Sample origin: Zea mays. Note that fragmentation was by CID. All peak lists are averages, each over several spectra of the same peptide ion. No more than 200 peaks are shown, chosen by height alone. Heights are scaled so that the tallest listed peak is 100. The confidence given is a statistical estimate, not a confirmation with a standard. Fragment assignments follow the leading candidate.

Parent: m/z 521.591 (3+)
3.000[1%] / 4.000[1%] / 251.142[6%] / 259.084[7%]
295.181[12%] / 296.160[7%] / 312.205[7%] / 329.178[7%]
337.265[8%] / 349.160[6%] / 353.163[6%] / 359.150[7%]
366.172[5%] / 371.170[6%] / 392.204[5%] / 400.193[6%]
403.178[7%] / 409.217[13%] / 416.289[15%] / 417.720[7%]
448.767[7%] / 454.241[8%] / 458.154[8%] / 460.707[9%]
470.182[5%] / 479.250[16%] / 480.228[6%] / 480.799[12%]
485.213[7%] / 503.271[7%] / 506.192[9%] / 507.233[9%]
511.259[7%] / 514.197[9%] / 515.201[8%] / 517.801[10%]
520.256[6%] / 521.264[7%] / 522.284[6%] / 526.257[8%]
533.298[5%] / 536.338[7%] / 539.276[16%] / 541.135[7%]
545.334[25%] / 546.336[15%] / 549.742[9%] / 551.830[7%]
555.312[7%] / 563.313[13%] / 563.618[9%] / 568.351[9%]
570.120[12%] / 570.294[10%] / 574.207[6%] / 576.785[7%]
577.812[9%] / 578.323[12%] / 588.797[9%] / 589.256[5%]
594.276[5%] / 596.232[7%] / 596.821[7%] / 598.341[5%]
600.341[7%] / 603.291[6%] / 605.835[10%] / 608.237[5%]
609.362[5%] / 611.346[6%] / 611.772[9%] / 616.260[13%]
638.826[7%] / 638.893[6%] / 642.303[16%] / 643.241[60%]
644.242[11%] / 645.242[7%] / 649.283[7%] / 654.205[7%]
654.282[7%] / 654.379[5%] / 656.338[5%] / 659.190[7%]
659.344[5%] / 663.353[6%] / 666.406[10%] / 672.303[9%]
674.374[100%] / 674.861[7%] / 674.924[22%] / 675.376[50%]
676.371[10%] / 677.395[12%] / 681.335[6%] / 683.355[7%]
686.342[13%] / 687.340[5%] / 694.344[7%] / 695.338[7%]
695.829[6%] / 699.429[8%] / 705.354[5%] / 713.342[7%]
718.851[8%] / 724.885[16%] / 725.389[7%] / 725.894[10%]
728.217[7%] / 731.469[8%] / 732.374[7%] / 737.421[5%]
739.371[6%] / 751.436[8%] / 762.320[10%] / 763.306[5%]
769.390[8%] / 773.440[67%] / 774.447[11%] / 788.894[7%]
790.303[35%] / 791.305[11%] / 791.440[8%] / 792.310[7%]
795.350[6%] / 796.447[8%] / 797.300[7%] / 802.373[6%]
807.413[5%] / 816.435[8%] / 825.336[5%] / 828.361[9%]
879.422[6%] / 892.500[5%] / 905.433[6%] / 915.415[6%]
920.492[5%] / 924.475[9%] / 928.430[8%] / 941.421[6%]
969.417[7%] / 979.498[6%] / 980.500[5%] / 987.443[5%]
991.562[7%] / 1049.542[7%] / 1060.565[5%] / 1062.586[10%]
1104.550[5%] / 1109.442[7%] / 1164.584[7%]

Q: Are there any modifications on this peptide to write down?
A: Nope.

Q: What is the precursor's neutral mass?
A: 1561.751 Da, calculated as (m/z − 1.00728) × 3.

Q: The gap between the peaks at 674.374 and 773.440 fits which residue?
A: Gap of 99.066 observed, consistent with residue mass 99.068 for valine (V).

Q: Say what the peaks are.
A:
| m/z | ion |
|---|---|
| 416.289 | y3 |
| 545.334 | y4 |
| 674.374 | y5 |
| 773.440 | y6 |
| 1049.542 | y8 |
| 1164.584 | y9 |
| 713.342 | y11(2+) |
| 514.197 | b4 |
| 643.241 | b5 |
| 790.303 | b6 |
| 329.178 | y5-NH3(2+) |
| 762.320 | a6 |
| 546.336 | y4+i |
| 644.242 | b5+i |
| 645.242 | b5+2i |
| 675.376 | y5+i |
| 676.371 | y5+2i |
| 774.447 | y6+i |
| 791.305 | b6+i |
| 792.310 | b6+2i |

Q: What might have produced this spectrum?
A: HNFDEFVEELKR 99%

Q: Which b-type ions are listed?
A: b4, b5 and b6.